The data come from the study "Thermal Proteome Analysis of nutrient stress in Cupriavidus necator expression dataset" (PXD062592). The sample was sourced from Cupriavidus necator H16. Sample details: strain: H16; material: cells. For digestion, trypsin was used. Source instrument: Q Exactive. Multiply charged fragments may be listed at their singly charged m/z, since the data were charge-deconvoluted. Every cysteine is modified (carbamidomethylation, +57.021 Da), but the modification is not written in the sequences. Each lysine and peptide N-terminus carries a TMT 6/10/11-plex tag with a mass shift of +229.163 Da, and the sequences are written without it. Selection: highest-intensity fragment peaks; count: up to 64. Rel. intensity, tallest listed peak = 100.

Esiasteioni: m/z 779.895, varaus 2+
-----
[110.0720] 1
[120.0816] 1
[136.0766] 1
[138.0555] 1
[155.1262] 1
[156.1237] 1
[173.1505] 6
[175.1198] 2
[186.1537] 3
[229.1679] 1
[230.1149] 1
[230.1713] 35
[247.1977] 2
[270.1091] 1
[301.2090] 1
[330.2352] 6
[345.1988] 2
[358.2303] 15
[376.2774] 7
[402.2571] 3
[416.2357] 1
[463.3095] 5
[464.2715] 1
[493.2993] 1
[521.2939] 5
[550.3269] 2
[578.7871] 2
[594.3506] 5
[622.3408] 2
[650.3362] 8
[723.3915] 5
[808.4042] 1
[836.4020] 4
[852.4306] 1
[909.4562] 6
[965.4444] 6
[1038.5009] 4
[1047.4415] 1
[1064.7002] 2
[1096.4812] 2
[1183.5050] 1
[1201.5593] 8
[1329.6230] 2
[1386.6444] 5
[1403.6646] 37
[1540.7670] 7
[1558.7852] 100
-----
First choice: QYEGEEMSK, probability 0.99
Modified residues: only the fixed ones
Elemental formula: C61[13C]8H109N13[15N]2O23S
Monoisotopic mass: 1557.7751 Da
Matched intensity: 72%
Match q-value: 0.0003
Precursor neutral mass: 1557.775 Da
Order taken from the database: none
Fragment annotation: immonium Y at 136.0766, cleaved tag at 230.1713, a(1) at 330.2352, b(1) at 358.2303, y(1) at 376.2774, y(2) at 463.3095, a(2) at 493.2993, b(2) at 521.2939, y(3) at 594.3506, a(3) at 622.3408, b(3) at 650.3362, y(4) at 723.3915, a(5) at 808.4042, b(5) at 836.4020, y(5) at 852.4306, y(6) at 909.4562, b(6) at 965.4444, y(7) at 1038.5009, b(7) at 1096.4812, y(8) at 1201.5593, p at 1558.7852